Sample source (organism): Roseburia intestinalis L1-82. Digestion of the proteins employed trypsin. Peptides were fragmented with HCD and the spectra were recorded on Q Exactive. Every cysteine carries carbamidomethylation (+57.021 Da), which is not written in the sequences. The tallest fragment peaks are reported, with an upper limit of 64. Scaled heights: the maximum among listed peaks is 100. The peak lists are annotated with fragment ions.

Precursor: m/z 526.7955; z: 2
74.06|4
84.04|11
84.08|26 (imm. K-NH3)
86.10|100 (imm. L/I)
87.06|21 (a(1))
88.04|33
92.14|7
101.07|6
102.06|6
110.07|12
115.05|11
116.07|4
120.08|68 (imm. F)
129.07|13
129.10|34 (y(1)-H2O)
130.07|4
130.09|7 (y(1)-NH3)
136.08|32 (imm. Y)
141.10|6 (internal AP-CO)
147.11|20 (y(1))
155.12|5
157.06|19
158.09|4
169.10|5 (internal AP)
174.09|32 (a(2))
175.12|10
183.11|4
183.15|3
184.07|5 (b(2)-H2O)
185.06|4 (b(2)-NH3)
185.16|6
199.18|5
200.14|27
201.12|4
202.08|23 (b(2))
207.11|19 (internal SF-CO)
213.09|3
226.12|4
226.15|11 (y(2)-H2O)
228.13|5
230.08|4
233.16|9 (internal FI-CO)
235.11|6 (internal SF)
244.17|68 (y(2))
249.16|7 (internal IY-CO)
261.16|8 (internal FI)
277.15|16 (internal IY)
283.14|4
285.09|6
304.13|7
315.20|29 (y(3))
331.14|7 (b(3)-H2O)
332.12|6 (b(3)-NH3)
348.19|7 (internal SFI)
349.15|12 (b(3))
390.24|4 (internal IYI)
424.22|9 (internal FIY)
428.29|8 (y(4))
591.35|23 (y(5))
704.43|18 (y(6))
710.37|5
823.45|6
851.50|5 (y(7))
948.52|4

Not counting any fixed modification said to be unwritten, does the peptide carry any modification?
No, none to report.

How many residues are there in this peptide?
9 residues.

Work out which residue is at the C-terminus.
Residue: lysine (K).

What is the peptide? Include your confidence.
NSFIYIAPK, probability 99%

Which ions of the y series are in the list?
y1, y2, y3, y4, y5, y6 and y7.

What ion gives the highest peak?
Peak at m/z 86.10, assigned imm. L/I: the immonium ion of leucine or isoleucine.

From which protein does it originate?
Murein transglycosylase (RIL182_01426, C7GGX7), residues 105 to 113.

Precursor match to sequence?
A theoretical m/z of 526.7924 puts the error at +5.9 ppm.